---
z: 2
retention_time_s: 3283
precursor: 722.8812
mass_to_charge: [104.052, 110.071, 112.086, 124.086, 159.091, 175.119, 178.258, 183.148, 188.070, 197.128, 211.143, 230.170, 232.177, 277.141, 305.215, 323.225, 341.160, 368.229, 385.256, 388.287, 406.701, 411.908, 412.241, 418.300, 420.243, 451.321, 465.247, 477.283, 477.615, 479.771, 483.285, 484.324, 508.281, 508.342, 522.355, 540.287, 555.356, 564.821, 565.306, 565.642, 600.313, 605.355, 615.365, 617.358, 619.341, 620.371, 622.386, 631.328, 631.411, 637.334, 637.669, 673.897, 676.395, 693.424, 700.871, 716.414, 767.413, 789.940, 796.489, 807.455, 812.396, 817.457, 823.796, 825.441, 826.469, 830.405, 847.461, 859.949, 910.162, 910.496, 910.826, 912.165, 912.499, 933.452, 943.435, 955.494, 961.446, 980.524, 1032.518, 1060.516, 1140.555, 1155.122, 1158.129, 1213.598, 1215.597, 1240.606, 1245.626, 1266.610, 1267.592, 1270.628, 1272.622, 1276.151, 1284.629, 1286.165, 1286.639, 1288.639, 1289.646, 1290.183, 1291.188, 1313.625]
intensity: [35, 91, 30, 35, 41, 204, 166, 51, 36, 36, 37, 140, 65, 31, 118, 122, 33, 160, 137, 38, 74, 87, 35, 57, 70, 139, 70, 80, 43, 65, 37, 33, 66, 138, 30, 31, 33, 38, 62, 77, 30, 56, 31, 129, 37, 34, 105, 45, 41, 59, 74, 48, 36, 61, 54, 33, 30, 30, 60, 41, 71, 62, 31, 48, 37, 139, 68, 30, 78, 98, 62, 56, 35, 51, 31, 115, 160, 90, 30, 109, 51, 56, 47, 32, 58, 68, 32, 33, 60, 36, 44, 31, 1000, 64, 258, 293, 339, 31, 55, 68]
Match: (tmtpro)-C(cam)YTTMVPLR, probability 90%
Calculated monoisotopic mass: 1443.7539 Da; Precursor mass error: -4.2 ppm; Bonds covered: 7 of 8; Protein match: Immunoglobulin J chain (Jchain, P01592); Protein positions: 131-139; Species: Mus musculus; Observed mass: 1443.748 Da
Annotated peaks: 175.119 is y1+, 385.256 is y3+, 484.324 is y4+, 615.365 is y5+, 716.414 is y6+, 817.457 is y7+, 980.524 is y8+, 465.247 is b1+, 830.405 is b4+, 961.446 is b5+, 1060.516 is b6+, 368.229 is y3-NH3+, 812.396 is b4-H2O+, 943.435 is b5-H2O+, 600.313 is a2+, 933.452 is a5+, 1032.518 is a6+, 104.052 is M immonium, 112.086 is R-NH3 immonium, 305.215 is whole tag

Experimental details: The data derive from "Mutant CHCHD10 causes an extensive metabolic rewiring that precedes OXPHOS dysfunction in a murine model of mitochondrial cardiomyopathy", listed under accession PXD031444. Origin (species): Mus musculus. Recorded for this sample: material: heart. enzyme=trypsin. Spectra were acquired by HCD fragmentation; the instrument was Orbitrap Fusion Lumos.